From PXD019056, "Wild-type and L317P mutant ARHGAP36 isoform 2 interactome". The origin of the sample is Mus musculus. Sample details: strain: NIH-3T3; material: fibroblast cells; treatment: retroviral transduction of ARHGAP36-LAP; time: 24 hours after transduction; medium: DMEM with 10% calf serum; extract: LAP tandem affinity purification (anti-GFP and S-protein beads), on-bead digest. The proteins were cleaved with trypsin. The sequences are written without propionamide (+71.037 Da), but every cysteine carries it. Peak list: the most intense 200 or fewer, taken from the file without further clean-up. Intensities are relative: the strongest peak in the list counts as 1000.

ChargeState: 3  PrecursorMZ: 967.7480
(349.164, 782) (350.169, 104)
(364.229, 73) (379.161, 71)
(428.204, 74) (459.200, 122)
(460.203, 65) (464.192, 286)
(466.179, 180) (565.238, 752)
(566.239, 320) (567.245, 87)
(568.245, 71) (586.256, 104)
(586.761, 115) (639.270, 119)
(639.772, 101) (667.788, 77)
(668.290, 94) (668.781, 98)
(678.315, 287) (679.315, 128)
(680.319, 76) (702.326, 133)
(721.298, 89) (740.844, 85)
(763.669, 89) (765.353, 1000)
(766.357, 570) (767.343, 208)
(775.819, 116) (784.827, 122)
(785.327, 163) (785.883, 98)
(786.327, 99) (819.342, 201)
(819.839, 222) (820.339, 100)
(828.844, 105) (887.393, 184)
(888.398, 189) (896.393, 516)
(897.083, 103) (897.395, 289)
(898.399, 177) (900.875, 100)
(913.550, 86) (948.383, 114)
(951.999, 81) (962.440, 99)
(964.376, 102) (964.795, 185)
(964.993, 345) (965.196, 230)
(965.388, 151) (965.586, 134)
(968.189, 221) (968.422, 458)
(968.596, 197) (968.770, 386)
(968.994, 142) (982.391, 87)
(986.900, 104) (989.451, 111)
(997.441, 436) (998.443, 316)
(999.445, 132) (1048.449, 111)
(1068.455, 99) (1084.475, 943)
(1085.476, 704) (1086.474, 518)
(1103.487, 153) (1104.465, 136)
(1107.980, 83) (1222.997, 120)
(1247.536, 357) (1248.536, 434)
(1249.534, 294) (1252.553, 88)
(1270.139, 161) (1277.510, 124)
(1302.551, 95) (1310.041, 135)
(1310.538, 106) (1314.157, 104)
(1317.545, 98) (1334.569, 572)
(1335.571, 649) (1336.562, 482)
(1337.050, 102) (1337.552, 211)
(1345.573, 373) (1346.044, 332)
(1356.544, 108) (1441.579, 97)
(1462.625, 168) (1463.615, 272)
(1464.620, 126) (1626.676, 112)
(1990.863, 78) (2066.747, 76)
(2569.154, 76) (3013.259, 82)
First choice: NVACKN[+0.9840]GQTNCYQSYSTMSITDCR, 0.90
Chemical formula: C116H185N35O44S4
Calculated monoisotopic mass: 2900.2197 Da
Matched intensity: 58%
Observed mass: 2900.222 Da
Fragment ions: 349.16 y(2), 350.17 y(2) 13C, 379.16 internal YQS, 459.20 b(4), 460.20 b(4) 13C, 464.19 y(3), 565.24 y(4), 566.24 y(4) 13C, 567.25 y(4) 13C2, 667.79 y(11)^2, 668.29 y(11)^2 13C, 678.32 y(5), 679.32 y(5) 13C, 680.32 y(5) 13C2, 702.33 b(6), 765.35 y(6), 766.36 y(6) 13C, 775.82 b(13)-NH3^2, 819.34 b(14)-NH3^2, 819.84 b(14)-NH3^2 13C, 820.34 b(14)-NH3^2 13C2, 887.39 b(8), 888.40 b(8) 13C, 896.39 y(7), 897.40 y(7) 13C, 898.40 y(7) 13C2, 900.88 b(15)-NH3^2, 948.38 y(15)-H2O^2, 997.44 y(8), 998.44 y(8) 13C, 999.45 y(8) 13C2, 1084.48 y(9), 1085.48 y(9) 13C, 1086.47 y(9) 13C2, 1247.54 y(10), 1248.54 y(10) 13C, 1249.53 y(10) 13C2, 1317.55 y(11)-NH3, 1334.57 y(11), 1335.57 y(11) 13C, 1462.63 y(12)